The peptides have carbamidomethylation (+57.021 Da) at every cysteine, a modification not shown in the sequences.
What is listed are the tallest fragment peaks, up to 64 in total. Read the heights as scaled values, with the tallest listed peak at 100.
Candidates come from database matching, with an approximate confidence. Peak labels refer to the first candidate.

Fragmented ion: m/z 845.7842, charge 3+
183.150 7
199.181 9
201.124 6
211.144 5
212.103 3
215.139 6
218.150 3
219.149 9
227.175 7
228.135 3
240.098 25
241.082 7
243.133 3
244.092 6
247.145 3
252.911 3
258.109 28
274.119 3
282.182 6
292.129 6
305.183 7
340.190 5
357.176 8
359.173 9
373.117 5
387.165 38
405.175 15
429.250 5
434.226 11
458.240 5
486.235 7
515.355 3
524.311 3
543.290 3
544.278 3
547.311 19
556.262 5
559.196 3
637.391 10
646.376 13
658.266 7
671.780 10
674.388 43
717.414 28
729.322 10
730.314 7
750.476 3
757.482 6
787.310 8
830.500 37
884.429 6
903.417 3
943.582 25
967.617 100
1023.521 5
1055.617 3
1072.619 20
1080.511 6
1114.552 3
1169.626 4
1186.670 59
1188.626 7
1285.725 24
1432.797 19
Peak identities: 218.150 y2+ +AK | 515.355 y5+ +ALL | 757.482 y7+ +EI | 967.617 y9+ +PL | 227.175 b2+ +IL | 884.429 b7+ | 201.124 y2-NH3+ | 199.181 a2+
Match: ILPDCWVEGPMGNVPLEIALLAK [probable, 90%]
Modified residues: only the fixed ones
Intensity explained: 18%
Bond coverage: 6 of 22
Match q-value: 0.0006
From protein: Protein kinase domain-containing protein (NEMVEDRAFT_v1g140376, A7T0G6)
Protein positions: 45-67
Neutral mass: 2534.331 Da
Order taken from the database: P3-V7, E8-V14, P15-L16, E17-I18, A19-L21, A22-K23

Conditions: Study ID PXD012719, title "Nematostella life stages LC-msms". Organism: Nematostella vectensis. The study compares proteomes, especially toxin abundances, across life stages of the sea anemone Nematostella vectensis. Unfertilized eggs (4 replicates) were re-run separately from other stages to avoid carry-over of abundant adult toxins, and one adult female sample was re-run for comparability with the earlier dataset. Digestion enzyme: trypsin. MS instrument: Q Exactive. The peak lists were processed by MaxQuant, which moves fragments of known charge to their 1+ m/z.